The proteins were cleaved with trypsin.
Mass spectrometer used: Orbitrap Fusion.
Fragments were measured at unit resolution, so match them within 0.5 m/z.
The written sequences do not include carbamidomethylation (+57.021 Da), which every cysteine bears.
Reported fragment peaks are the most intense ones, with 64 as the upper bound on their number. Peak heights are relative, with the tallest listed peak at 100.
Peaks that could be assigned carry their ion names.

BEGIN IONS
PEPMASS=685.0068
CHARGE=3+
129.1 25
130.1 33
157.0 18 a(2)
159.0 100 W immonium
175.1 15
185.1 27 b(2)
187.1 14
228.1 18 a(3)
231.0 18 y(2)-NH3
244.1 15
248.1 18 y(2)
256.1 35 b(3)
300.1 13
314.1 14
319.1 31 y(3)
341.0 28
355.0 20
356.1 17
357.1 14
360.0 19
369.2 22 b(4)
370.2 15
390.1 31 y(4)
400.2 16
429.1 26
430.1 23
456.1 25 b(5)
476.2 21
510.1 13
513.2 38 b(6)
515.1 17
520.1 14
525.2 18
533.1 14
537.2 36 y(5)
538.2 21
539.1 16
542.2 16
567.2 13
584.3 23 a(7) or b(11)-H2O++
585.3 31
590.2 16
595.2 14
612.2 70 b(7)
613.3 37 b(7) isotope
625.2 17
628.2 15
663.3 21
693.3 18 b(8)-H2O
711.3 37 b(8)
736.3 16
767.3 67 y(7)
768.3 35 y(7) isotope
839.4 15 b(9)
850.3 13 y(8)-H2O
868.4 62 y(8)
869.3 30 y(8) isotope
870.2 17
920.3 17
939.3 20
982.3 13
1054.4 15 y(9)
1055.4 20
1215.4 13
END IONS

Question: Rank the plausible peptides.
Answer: SPALSGVVQCWTTEFAATK - near certain, 99%

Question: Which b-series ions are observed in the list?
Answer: b2, b3, b4, b5, b6, b7, b8 and b9.

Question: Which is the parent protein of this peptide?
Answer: Beta-ketoacyl synthase (Tery_3819, Q10Y11), residues 1686 to 1704.

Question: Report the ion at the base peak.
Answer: The peak at m/z 159.0 comes from W immonium, that is, the immonium ion of tryptophan.

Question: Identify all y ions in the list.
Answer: y2, y3, y4, y5, y7, y8 and y9.